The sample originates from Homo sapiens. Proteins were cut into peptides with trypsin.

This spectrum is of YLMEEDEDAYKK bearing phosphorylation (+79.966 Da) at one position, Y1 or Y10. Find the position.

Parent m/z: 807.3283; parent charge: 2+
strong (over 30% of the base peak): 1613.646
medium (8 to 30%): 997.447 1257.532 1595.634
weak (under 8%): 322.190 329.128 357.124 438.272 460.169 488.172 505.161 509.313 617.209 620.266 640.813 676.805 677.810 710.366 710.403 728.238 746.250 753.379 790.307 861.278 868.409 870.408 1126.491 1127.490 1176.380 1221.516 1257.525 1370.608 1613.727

It sits on Y1: Y[Phospho]LMEEDEDAYKK. Checked against y7 at 868.409, y8 at 997.447 and y10 at 1257.532: Y1 fits, no fit for Y10.

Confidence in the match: 99%
Ions assigned: 329.13 a2, 357.12 b2, 438.27 y3, 460.17 a3, 505.16 int MEED, 509.31 y4, 617.21 b4, 620.27 y10-H2O(2+), 676.81 y11-H2O(2+), 728.24 b5-H2O, 746.25 b5, 753.38 y6, 861.28 b6, 868.41 y7, 997.45 y8, 1126.49 y9, 1127.49 y9 iso1, 1176.38 b9, 1257.53 y10, 1370.61 y11, 1613.65 prec